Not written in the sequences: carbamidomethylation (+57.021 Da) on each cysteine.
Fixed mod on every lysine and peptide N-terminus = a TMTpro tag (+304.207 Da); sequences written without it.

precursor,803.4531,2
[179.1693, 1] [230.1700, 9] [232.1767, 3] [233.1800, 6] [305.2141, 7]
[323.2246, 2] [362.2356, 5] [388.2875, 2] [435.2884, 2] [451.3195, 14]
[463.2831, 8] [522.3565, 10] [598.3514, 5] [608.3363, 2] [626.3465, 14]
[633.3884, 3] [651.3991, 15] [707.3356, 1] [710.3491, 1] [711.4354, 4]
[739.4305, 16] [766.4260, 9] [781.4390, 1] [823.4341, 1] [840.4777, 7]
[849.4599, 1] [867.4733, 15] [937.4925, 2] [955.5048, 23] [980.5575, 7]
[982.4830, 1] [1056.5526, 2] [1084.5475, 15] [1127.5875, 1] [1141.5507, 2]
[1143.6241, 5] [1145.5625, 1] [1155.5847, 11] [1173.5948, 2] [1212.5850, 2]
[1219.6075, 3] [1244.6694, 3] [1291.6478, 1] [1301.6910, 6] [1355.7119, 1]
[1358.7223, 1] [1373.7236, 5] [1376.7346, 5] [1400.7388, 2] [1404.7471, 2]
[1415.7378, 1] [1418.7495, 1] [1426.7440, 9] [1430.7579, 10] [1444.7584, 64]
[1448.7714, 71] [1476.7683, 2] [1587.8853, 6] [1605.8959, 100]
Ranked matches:
* GTYLTN[Deamidated]EAK (99%)
Modifications: deamidation on N6; Formula: C59[13C]14H118N12[15N]4O23; Intensity explained: 57%; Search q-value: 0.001
Ions assigned:
305.2141 tag ion
362.2356 b1
435.2884 a2
451.3195 y1
463.2831 b2
522.3565 y2
598.3514 a3
608.3363 b3-18
626.3465 b3
633.3884 y3-18
651.3991 y3
711.4354 a4
739.4305 b4
766.4260 y4
840.4777 b5
849.4599 y5-18
867.4733 y5
937.4925 b6-18
955.5048 b6
980.5575 y6
1056.5526 a7
1084.5475 b7
1127.5875 a8
1143.6241 y7
1155.5847 b8
1244.6694 y8
1605.8959 precursor

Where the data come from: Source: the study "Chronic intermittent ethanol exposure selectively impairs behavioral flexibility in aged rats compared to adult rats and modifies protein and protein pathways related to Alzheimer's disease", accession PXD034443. Taxon: Rattus norvegicus. Sample details: material: hippocampus; time: aged (70 weeks old at start); tmt mix: ethanol gavage and water gavage rats; fraction: 23. Peptides were produced with trypsin as the protease. Spectrometer: Q Exactive HF.